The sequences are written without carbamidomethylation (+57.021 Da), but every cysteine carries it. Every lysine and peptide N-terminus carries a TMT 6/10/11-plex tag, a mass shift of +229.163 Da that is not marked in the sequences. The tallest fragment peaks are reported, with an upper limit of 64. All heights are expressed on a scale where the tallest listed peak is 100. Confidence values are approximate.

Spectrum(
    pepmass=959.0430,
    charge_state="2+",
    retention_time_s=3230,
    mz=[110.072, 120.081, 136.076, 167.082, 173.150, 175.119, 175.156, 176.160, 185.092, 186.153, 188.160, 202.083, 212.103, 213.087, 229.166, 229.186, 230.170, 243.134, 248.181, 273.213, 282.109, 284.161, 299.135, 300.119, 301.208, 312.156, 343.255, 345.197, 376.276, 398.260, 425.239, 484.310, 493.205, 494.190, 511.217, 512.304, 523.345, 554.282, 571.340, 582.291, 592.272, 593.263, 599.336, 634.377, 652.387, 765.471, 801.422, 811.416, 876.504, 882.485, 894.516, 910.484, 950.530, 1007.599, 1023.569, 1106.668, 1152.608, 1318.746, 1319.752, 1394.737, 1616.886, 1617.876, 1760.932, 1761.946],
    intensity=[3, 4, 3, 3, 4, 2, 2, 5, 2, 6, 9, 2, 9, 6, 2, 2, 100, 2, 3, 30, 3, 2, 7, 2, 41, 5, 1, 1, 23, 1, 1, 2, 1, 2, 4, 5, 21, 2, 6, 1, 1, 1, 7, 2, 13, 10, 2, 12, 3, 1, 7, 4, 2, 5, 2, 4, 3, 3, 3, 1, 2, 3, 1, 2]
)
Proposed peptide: APNSPDVLEIEFK [secure, 99%]
Mods: only the fixed ones; Formula: C82[13C]8H143N17[15N]2O26; Mass error: +2.8 ppm; Explained intensity: 87%; Bonds covered: 11 of 12; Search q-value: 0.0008; Precursor neutral mass: 1916.071 Da
Labelled peaks: 120.081 [imm F]; 167.082 [SP-H2O internal]; 185.092 [SP internal]; 202.083 [NS internal]; 212.103 [PN internal]; 213.087 [PD internal]; 230.170 [tag ion]; 243.134 [LE internal]; 273.213 [a1]; 282.109 [SPD-H2O internal]; 299.135 [PNS internal]; 300.119 [SPD internal]; 301.208 [b1]; 312.156 [PDV internal]; 376.276 [y1]; 398.260 [b2]; 425.239 [PDVL internal]; 484.310 [a3]; 511.217 [PNSPD internal]; 512.304 [b3]; 523.345 [y2]; 554.282 [PDVLE internal]; 571.340 [a4]; 599.336 [b4]; 634.377 [y3-H2O]; 652.387 [y3]; 765.471 [y4]; 811.416 [b6]; 876.504 [y5-H2O]; 882.485 [a7]; 894.516 [y5]; 910.484 [b7]; 950.530 [prec-NH3++]; 1007.599 [y6]; 1023.569 [b8]; 1106.668 [y7]; 1152.608 [b9]; 1318.746 [y9]; 1319.752 [y9 isotope]; 1394.737 [b11]; 1616.886 [y12]; 1617.876 [y12 isotope]

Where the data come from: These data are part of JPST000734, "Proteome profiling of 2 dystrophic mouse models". Source organism: Mus musculus. Sample details: strain: C57BL/6 background; material: tibialis anterior muscle; health: mixed: healthy and Duchenne muscular dystrophy models; multiplexed genotypes: wild type, mdx, mdx52 (3 mice each); fraction: IEF fraction 28. Protein cleavage by trypsin. The mass spectrometer used was Q Exactive, with HCD as the fragmentation method.